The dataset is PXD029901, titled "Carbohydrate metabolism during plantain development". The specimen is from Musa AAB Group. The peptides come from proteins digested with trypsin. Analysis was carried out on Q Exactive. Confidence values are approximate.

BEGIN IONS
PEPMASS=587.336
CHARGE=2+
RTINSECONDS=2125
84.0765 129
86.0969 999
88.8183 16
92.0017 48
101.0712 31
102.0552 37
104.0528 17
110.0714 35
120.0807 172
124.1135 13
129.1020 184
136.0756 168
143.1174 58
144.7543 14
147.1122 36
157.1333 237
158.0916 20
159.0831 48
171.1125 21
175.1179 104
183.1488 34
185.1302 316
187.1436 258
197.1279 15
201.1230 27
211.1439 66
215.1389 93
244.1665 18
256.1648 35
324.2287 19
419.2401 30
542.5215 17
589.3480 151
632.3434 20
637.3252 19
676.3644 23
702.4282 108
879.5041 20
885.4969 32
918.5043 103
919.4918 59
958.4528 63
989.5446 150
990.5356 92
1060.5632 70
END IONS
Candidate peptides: {"IAASELGILMR": "99%"}
Modified residues: none | Chemical formula: C51H92N14O15S | Calculated mass: 1172.6587 Da | Share of listed intensity explained: 58% | Bonds covered: 7 of 10
Assignments: 86.10 -> immonium L/I | 102.06 -> immonium E | 104.05 -> immonium M | 143.12 -> internal LG-28 | 157.13 -> a2 | 158.09 -> y1-17 | 171.11 -> internal LG | 175.12 -> y1 | 185.13 -> b2 | 256.16 -> b3 | 419.24 -> y3 | 589.35 -> y5 | 702.43 -> y6 | 918.50 -> y8 | 989.54 -> y9 | 1060.56 -> y10